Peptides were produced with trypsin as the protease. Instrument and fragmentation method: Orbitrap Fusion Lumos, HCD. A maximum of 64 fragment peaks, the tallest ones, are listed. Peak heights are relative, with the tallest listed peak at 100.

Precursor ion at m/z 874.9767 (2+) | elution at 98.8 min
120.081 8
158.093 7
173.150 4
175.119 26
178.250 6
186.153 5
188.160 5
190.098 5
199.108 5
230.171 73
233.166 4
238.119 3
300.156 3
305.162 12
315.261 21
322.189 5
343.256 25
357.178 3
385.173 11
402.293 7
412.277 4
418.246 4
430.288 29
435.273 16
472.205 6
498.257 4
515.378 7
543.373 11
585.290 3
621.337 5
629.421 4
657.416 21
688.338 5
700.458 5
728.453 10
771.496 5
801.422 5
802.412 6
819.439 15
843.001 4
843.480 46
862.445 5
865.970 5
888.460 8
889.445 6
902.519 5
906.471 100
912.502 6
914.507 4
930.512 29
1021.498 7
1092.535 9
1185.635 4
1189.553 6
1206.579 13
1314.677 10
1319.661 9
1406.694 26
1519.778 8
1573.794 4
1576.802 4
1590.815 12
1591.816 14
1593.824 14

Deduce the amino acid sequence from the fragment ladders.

The neutral mass calculated from the precursor m/z 874.9767 and charge 2+ is 1747.939 Da.

y series read C-terminus first; origin at water plus a proton (19.018):
y1 175.119: +156.101 = R
y2 322.189: +147.070 = F
y3 435.273: +113.084 = L/I
y? 621.337: +186.064 = a gap that fits W, or A + D, or E + G (order open)
y? 819.439: +198.102 = a gap that fits P + T (order open)
y? 906.471: +87.032 = S
y? 1021.498: +115.027 = D
y? 1092.535: +71.037 = A
y? 1206.579: +114.044 = N
y? 1319.661: +113.082 = L/I
y? 1406.694: +87.033 = S
End of the y ladder to MH+: 342.25 = L/I with the terminal +229.16

Here is the b series, read from the N-terminus and starting from a proton (1.007):
b1 343.256: +342.249 = L/I with the terminal +229.16
b2 430.288: +87.032 = S
b3 543.373: +113.085 = L/I
b4 657.416: +114.043 = N
b5 728.453: +71.037 = A
b6 843.480: +115.027 = D
b7 930.512: +87.032 = S
b? 1185.635: +255.123 = unidentified residues
b? 1314.677: +129.042 = E
Difference between MH+ less water and the last b ion: 416.26 = unidentified residues

From b 1185.635, y 621.337 and the neutral mass: 57.02 = G

From these steps alone: [+229.1629]-LSLNADS[198.102 Da]GELFR. L is written for L/I.

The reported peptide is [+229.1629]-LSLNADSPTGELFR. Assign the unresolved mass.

PT weighs 198.100, for the gap of 198.102.
Peptide mass: 1747.931 Da (calculated).

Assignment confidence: almost certain
Peak annotations:
175.119  y1
322.189  y2
435.273  y3
621.337  y5
819.439  y7
906.471  y8
1021.498  y9
1092.535  y10
1206.579  y11
1319.661  y12
1406.694  y13
343.256  b1
430.288  b2
543.373  b3
657.416  b4
728.453  b5
843.480  b6
930.512  b7
1185.635  b10
1314.677  b11
158.093  y1-NH3
305.162  y2-NH3
418.246  y3-NH3
801.422  y7-H2O
802.412  y7-NH3
888.460  y8-H2O
889.445  y8-NH3
1189.553  y11-NH3
412.277  b2-H2O
912.502  b7-H2O
315.261  a1
402.293  a2
515.378  a3
629.421  a4
700.458  a5
902.519  a7
865.970  p-H2O^2
199.108  int. PT
300.156  int. GEL
385.173  int. PTGE
498.257  int. PTGEL
120.081  Imm-F
230.171  whole tag